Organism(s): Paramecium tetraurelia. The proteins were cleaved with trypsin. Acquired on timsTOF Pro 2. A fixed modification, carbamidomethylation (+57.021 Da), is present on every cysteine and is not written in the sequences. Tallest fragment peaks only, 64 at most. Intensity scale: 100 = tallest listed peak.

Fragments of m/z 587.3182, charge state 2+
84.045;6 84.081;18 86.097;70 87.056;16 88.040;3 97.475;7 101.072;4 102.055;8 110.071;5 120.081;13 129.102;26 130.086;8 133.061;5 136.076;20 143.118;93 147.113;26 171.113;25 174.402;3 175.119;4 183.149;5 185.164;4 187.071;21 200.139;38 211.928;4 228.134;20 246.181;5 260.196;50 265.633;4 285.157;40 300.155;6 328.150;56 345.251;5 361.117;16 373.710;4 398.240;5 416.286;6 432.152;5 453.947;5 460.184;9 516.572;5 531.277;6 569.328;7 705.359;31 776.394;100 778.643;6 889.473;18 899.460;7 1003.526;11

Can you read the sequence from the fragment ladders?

The neutral mass is 1172.622 Da for the 2+ precursor at m/z 587.3182.

y-ion ladder, read starting at the C-terminus, from H2O plus a proton (19.018):
y1 147.113: +128.095 = K
y2 246.181: +99.068 = V
y3 345.251: +99.070 = V
y4 416.286: +71.035 = A
y6 705.359: +289.073 = a gap that fits C(+57.02) + E (order open)
y7 776.394: +71.035 = A
y8 889.473: +113.079 = L/I
y9 1003.526: +114.053 = N
Mass difference, last y ion to MH+: 170.10 = a gap that fits A + V, or G + L/I (order open)

b ladder, read from the N-terminal end, beginning with a proton (1.007):
b2 171.113: +170.106 = a gap that fits A + V, or G + L/I (order open)
b3 285.157: +114.044 = N
b4 398.240: +113.083 = L/I

So far the sequence reads [170.106 Da]NLA[289.073 Da]AVVK, with masses in place of the unread parts. L = Leu or Ile.

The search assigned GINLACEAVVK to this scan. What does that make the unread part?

The gap of 170.106 is GI, calculated 170.106.
The gap of 289.073 is C[+57.0215]E, calculated 289.073.
The whole peptide comes to 1172.622 Da, against 1172.622 measured.

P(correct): 99%
Annotated peaks:
y1	147.113
y2	246.181
y3	345.251
y4	416.286
y6	705.359
y7	776.394
y8	889.473
y9	1003.526
b2	171.113
b3	285.157
b4	398.240
y1-H2O	129.102
y1-NH3	130.086
a2	143.118
IN-CO internal	200.139
IN internal	228.134
EAV internal	300.155
ACE internal	361.117
ACEA internal	432.152
CEAV internal	460.184
E-H2O immonium	84.045
K-NH3 immonium	84.081
L/I immonium	86.097
N immonium	87.056
E immonium	102.055